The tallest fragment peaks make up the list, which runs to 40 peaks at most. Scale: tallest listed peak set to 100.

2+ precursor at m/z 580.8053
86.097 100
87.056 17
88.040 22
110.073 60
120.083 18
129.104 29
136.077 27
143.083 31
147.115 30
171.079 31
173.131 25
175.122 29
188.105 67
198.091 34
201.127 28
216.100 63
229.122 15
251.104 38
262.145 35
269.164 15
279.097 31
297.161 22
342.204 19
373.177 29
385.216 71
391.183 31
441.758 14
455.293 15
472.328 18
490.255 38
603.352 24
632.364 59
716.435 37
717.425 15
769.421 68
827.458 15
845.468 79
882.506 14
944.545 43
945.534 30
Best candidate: DYIHC[+57.0215]LALR
Chance of being right: 0.99
Modifications: carbamidomethylation on C5
Chemical formula: C51H81N15O14S
Precursor mass error: +13.1 ppm
Bond coverage: 5 of 8
Source protein: THO complex subunit 6 (THOC6, Q86W42)
Fragment assignments: 86.097 [immonium L/I], 88.040 [a1], 110.073 [immonium H], 136.077 [immonium Y], 175.122 [y1], 251.104 [a2], 279.097 [b2], 385.216 [y6^2+], 441.758 [y7^2+], 472.328 [y4], 632.364 [y5], 769.421 [y6], 882.506 [y7]

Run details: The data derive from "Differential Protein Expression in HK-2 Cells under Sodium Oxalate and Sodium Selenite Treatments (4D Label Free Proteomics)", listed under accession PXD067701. The sample analysed here came from Homo sapiens. Experimental condition: strain: HK-2; material: cells. The sample was digested using trypsin. MS2 spectra: HCD, acquired on Q Exactive.